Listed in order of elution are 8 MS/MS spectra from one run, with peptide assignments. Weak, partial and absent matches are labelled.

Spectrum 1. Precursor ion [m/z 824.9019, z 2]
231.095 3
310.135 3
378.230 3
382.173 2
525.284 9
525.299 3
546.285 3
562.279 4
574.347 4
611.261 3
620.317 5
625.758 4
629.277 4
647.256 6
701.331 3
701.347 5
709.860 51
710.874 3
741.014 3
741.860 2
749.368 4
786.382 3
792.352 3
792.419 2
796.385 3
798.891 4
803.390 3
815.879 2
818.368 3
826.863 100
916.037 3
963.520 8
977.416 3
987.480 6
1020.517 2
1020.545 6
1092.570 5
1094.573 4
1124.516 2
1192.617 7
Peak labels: 231.095 [b2] | 310.135 [b3-H2O] | 525.284 [y4] | 546.285 [y10++] | 611.261 [b6-H2O] | 629.277 [b6] | 701.347 [y13-NH3++] | 709.860 [y13++] | 963.520 [y8] | 1020.545 [y9] | 1124.516 [b11] | 1192.617 [y11]
Proposed sequence: TEPETAGPNQVHNVR
Match probability: 0.90
Lower-ranked matches: none close
Molecular formula: C68H109N23O25 | Calculated mass: 1647.7965 Da | Bonds covered: 6 of 14 | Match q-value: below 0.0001 | Source protein: RAS protein activator like-3 (RASAL3, Q86YV0) | Residues the ladder does not order: T1-E2, P3-E4, P8-V11, H12-R15

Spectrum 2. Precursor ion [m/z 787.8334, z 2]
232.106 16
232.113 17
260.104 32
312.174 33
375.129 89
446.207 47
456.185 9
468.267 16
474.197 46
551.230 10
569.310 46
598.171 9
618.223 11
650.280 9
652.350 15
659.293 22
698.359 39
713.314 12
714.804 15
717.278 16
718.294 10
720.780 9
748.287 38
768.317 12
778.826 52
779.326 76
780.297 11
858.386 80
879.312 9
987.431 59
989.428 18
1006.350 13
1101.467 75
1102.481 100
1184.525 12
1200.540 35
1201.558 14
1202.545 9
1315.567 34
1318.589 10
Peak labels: 232.113 [a2] | 260.104 [b2] | 312.174 [y2] | 375.129 [b3] | 456.185 [b4-H2O] | 468.267 [y4] | 474.197 [b4] | 551.230 [y9++] | 569.310 [y5] | 698.359 [y6] | 717.278 [b6] | 778.826 [precursor-H2O++] | 779.326 [precursor-NH3++] | 858.386 [y7] | 987.431 [y8] | 1006.350 [b8] | 1101.467 [y9] | 1200.540 [y10] | 1315.567 [y11]
Proposed sequence: C(cam)VDVNEC(cam)ETGVHR
Match probability: 0.99
Lower-ranked matches: none close
Molecular formula: C61H99N21O24S2 | Calculated mass: 1573.6613 Da | Bonds covered: 9 of 12 | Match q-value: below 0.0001 | Source protein: Fibulin-2 (FBLN2, P98095) | Residues the ladder does not order: C1-V2, G10-V11, H12-R13

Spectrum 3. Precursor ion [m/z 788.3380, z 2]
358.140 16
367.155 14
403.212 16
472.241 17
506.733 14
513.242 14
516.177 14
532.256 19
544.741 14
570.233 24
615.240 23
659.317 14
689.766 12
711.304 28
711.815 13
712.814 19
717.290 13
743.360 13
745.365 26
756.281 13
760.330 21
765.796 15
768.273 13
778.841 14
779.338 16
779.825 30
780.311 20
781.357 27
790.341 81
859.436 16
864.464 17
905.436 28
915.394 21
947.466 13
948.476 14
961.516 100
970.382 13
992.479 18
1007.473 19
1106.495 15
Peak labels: 367.155 [b4] | 532.256 [y4] | 711.304 [y13++] | 745.365 [y7] | 779.338 [precursor-H2O++] | 779.825 [precursor-NH3++] | 1007.473 [y9]
Proposed sequence: GPPDSDFDGGVYHGR
Match probability: 0.90
Lower-ranked matches: none close
Molecular formula: C68H94N20O24 | Calculated mass: 1574.6750 Da | Bonds covered: 5 of 14 | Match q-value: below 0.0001 | Source protein: Ubiquitin-conjugating enzyme E2 J1 (UBE2J1, Q9Y385) | Residues the ladder does not order: G1-P2, P3-D4, S5-D6, F7-D8, G9-V11, Y12-R15

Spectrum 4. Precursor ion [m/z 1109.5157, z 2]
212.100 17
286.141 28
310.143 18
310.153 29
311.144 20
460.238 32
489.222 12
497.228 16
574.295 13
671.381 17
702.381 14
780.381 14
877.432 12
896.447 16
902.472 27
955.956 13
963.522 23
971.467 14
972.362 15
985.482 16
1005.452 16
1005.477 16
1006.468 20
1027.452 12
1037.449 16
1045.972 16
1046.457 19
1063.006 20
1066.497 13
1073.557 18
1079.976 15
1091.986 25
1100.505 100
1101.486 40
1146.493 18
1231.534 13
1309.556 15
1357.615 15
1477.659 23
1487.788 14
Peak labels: 310.153 [b3] | 460.238 [y4] | 574.295 [y5] | 780.381 [b7-NH3] | 1005.477 [y17++] | 1027.452 [b18-H2O++] | 1073.557 [b9] | 1100.505 [precursor-H2O++]
Proposed sequence: AHTPYINIYNC(cam)EPANPSEK
Match probability: 0.90
Lower-ranked matches: none close
Molecular formula: C97H144N26O32S | Calculated mass: 2217.0161 Da | Bonds covered: 5 of 18 | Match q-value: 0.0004 | Source protein: B-lymphocyte antigen CD20 (MS4A1, P11836) | Residues the ladder does not order: A1-H2, P4-Y9, N10-A14, P16-K19

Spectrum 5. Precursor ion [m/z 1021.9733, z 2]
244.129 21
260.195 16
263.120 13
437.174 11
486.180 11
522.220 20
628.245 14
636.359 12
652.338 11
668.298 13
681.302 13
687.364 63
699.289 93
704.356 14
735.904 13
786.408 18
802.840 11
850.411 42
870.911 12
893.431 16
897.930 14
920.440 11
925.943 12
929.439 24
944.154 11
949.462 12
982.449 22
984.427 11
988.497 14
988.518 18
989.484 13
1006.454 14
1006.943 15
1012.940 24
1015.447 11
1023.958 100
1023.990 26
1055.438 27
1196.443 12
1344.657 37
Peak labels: 687.364 [y6] | 699.289 [b8] | 893.431 [y17++] | 920.440 [y18-NH3++] | 988.518 [y9] | 1055.438 [b11] | 1344.657 [y12]
Proposed sequence: DAASGPEAPMQPGFPENLSK
Match probability: 0.60
Lower-ranked matches: none close

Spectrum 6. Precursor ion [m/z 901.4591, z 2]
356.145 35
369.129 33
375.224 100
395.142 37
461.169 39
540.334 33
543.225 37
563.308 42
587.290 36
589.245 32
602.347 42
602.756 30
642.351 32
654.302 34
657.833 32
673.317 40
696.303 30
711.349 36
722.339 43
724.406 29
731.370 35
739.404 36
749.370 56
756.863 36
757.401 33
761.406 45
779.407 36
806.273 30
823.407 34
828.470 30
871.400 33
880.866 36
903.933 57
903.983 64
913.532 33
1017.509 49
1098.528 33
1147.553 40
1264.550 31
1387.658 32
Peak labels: 375.224 [y3] | 602.347 [y5] | 654.302 [b6-H2O] | 657.833 [y13-NH3++] | 722.339 [y14-NH3++] | 757.401 [y7-NH3] | 1017.509 [y10]
Proposed sequence: ELVENSLDAGATNIDLK
Match probability: 0.60
Lower-ranked matches: none close

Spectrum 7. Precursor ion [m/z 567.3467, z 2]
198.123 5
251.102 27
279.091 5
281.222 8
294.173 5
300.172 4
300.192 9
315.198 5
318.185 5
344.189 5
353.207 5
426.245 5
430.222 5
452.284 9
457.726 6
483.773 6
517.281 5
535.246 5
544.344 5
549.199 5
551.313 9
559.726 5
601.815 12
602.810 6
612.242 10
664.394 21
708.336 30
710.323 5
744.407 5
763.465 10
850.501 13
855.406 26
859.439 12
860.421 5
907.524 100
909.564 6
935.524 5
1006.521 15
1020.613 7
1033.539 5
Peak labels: 300.192 [int SVL] | 452.284 [b5-H2O] | 551.313 [y5] | 664.394 [y6] | 763.465 [y7] | 850.501 [y8] | 907.524 [y9] | 1020.613 [y10]
Proposed sequence: LIGSVLIGSFK
Match probability: 0.99
Lower-ranked matches: none close
Molecular formula: C54H92N12O14 | Calculated mass: 1132.6856 Da | Bonds covered: 6 of 10 | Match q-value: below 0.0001 | Source protein: Fer-1-like protein 6 (FER1L6, Q2WGJ9) | Residues the ladder does not order: I7-K11

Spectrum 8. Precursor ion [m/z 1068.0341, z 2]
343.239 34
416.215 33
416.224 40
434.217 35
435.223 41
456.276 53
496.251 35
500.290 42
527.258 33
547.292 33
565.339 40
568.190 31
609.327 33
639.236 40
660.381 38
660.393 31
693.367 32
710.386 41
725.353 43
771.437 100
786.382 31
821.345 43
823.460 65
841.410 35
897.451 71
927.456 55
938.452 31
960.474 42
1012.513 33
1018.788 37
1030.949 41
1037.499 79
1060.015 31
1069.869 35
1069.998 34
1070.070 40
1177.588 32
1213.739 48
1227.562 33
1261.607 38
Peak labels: 416.215 [y4-H2O] | 434.217 [y4] | 456.276 [b5] | 660.393 [y6] | 771.437 [b8] | 823.460 [y7] | 1227.562 [y11]
Proposed sequence: AGTLIMALHDSSDYLLESAK
Match probability: 0.90
Lower-ranked matches: none close
Molecular formula: C93H151N23O32S | Calculated mass: 2134.0616 Da | Bonds covered: 6 of 19 | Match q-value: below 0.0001 | Source protein: Ceramide synthase 2 (CERS2, Q96G23) | Residues the ladder does not order: A1-I5, M6-L8, D10-D13, E17-K20

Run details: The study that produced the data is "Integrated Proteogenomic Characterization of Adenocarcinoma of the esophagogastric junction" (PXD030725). The sample was obtained from Homo sapiens. Proteomic and phosphoproteomic profiling of esophagogastric junction adenocarcinoma tumors and paired normal adjacent tissues from patients. The design supports tumor versus normal adjacent tissue comparisons and comparison of proteomic subtypes among tumors. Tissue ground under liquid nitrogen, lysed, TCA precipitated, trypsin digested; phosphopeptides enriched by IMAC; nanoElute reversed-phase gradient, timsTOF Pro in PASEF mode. Experimental condition: material: esophagogastric junction tissue. The peptides come from proteins digested with trypsin.